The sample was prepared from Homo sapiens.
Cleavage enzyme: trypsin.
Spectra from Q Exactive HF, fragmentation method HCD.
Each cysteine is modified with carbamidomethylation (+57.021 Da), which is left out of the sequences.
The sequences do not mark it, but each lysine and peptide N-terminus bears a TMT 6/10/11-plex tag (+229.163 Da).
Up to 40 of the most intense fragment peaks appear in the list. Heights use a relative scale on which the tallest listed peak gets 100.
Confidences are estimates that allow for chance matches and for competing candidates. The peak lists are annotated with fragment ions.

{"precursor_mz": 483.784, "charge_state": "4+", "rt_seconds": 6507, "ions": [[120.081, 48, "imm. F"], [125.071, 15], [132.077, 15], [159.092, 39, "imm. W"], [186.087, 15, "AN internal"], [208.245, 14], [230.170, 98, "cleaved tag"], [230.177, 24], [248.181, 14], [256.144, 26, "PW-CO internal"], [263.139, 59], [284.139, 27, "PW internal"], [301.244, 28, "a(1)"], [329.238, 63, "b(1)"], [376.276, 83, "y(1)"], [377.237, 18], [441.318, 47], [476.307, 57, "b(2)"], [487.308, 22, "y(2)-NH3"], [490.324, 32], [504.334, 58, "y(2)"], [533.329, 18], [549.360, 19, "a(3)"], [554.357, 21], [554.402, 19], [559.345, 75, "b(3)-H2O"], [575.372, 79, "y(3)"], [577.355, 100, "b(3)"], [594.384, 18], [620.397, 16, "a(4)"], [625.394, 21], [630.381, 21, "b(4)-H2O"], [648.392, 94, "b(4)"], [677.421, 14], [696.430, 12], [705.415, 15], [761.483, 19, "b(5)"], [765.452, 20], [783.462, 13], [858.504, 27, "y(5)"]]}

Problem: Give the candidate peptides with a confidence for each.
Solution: VFTAIANQPWAQK - 99%

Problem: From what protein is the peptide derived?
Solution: 26S proteasome non-ATPase regulatory subunit 5 (PSMD5, Q16401), residues 417 to 429.